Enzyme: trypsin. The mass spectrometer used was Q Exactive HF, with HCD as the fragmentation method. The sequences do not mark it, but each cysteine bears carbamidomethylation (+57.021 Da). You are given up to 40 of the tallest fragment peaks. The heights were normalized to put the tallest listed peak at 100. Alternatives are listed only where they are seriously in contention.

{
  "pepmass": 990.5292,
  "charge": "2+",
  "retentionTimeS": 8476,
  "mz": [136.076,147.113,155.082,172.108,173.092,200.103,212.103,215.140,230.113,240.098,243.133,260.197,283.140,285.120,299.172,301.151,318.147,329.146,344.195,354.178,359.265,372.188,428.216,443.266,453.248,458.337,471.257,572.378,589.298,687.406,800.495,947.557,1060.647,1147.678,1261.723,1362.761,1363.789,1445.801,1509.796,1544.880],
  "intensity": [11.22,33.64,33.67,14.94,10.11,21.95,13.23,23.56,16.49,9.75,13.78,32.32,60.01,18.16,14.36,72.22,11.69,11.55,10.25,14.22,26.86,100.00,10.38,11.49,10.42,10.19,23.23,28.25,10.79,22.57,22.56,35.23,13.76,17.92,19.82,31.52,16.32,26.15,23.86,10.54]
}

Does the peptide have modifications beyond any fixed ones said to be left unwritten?
Yes. To report: oxidation on M6.

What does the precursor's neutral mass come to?
1979.044 Da. Working: subtract the proton mass 1.00728 from the m/z, then multiply by 2.

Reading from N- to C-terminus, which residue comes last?
The residue is lysine (K).

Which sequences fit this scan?
- ATQAVM(ox)TNSLFLDNVVLK (secure, 99%)

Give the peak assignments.
b4 372.188; b3 301.151; b3-H2O 283.140; y8 947.557; b2-H2O 155.082; y1 147.113; y2 260.197; y12 1362.761; y5 572.378; y3 359.265; y13-CH4SO 1445.801; y13 1509.796; b5 471.257; y6 687.406; y7 800.495; internal QA 200.103; y11 1261.723; y10 1147.678; internal TQ 230.113; internal QA-CO 172.108; internal QAV 299.172; b4-H2O 354.178; y9 1060.647; internal TQ-H2O 212.103; internal AVM(ox) 318.147; internal DNV 329.146; y14-CH4SO 1544.880; b5-H2O 453.248; internal DNVV 428.216; a4 344.195; y4 458.337; b2 173.092

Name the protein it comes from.
Trifunctional enzyme subunit alpha, mitochondrial (ech-1.2, Q9GYT0, Caenorhabditis elegans), residues 286 to 303.